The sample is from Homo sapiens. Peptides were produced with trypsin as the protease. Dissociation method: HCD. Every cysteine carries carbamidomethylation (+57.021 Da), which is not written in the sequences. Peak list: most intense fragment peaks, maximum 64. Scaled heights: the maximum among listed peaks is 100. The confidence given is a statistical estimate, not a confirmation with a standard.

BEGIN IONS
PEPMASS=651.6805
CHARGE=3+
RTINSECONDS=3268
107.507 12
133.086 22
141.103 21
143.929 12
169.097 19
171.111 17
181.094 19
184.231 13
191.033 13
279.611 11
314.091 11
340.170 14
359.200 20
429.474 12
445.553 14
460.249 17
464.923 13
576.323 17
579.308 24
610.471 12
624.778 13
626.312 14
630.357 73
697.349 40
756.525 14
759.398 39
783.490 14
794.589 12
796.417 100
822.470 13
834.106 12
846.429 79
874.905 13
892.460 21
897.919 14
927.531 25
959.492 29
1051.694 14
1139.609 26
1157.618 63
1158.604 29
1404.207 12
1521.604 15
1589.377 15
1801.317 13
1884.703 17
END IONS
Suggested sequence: APPASTTAVPTLSEGLTSPR (probable, 90%)
Formula: C84H141N23O30
Calculated mass: 1952.0215 Da
Error: -0.9 ppm
Order taken from the database: A1-P2, P3-T7, P10-L12, G15-L16, S18-R20
Fragment matches: a2 at 141.103; b2 at 169.097; internal AV at 171.111; y3 at 359.200; y4 at 460.249; y11 2+ at 579.308; b7 at 626.312; y6 at 630.357; b8 at 697.349; y7 at 759.398; b9 at 796.417; y8 at 846.429; y11-H2O at 1139.609; y11 at 1157.618